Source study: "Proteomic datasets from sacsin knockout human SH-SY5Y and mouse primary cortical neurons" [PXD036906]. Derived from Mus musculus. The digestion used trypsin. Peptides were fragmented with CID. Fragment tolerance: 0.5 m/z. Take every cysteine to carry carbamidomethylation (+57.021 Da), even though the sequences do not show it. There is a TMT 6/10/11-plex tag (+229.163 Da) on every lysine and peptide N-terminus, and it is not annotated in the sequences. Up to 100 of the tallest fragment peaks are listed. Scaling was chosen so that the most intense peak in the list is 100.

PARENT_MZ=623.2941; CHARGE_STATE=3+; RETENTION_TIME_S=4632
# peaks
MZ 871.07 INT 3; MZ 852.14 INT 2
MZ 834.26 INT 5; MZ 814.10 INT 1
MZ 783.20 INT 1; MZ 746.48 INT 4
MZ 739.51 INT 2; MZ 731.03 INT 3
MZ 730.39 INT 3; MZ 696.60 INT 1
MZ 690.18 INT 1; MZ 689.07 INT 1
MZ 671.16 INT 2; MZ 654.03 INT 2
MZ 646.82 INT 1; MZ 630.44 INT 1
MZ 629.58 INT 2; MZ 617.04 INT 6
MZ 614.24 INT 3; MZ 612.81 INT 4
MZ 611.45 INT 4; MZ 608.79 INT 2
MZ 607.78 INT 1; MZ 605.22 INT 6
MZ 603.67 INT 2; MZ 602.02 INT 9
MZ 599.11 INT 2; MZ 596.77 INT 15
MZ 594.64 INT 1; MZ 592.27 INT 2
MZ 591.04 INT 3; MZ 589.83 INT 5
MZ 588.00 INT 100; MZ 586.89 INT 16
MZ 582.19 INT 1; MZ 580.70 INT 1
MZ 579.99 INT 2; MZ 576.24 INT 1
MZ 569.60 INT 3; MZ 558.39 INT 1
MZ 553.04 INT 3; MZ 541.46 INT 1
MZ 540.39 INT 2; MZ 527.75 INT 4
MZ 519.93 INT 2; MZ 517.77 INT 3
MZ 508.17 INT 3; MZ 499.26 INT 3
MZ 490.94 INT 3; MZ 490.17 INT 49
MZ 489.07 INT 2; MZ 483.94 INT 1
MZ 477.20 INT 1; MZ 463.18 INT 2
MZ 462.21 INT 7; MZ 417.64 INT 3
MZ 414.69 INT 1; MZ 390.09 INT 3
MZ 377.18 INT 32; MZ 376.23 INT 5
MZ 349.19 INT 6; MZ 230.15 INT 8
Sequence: CPLAYYGCTYSQR
P(correct): 0.90
Close rivals: -
Modified residues: only the fixed ones | Mass error: +0.5 ppm | Explained intensity: 16% | Cleavages seen: 3 of 12 | Source protein: F-box only protein 30 (Fbxo30, Q8BJL1) | Position in protein: 556-568
Peak assignments: 517.77 = y8 2+, 499.26 = b6 2+, 527.75 = b7 2+ +G, 490.17 = b6-H2O 2+